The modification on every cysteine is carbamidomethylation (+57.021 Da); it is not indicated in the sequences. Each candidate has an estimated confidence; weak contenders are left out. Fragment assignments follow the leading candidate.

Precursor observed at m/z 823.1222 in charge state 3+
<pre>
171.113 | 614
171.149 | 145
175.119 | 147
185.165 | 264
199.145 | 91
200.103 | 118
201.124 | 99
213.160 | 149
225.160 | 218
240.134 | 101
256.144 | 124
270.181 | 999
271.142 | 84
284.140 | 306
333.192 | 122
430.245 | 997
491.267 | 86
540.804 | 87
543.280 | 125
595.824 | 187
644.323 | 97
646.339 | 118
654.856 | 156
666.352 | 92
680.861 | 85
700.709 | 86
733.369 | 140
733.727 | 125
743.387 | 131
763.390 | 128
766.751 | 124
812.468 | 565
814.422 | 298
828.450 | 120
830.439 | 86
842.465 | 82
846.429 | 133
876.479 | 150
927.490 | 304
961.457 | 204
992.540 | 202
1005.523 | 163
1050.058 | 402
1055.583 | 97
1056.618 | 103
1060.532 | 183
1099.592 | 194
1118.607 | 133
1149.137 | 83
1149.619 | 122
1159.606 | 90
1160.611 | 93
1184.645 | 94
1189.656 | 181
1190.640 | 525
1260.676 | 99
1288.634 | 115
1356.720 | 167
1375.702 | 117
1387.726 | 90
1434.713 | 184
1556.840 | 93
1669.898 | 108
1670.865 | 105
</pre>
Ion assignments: b2 at 171.113, VV-CO internal at 171.149, IV-CO internal at 185.165, VV internal at 199.145, TV internal at 201.124, IV internal at 213.160, PW-CO internal at 256.144, b3 at 270.181, PW internal at 284.140, y2 at 333.192, y3 at 430.245, y7 at 812.468, b16²⁺ at 828.450, y8 at 927.490, y18²⁺ at 992.540, y19²⁺ at 1050.058, y9 at 1055.583, y20²⁺ at 1099.592, y21²⁺ at 1149.137, y10 at 1184.645, y12 at 1356.720, y14 at 1556.840, y15 at 1669.898
Call: GIVVDGKEITVTAEKDPTALPWK, 99%
Chemical formula: C112H183N27O35; Monoisotopic mass: 2466.3370 Da; Precursor error: +3.2 ppm; Bond coverage: 13 of 22; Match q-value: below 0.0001; Protein: Glyceraldehyde-3-phosphate dehydrogenase (gapA, Q1D8J1); Position in protein: 65-87; Species: Myxococcus xanthus; Residues whose order the peaks leave open: G1-I2, G6-E8, T10-V11, T12-A13, P17-L20, W22-K23

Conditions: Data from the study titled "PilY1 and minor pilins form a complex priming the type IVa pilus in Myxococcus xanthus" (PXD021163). Sample origin: Myxococcus xanthus DK 1622. Experimental condition: strain: DK1622 derivative. Proteolysis: trypsin. Note that the instrument was Q Exactive.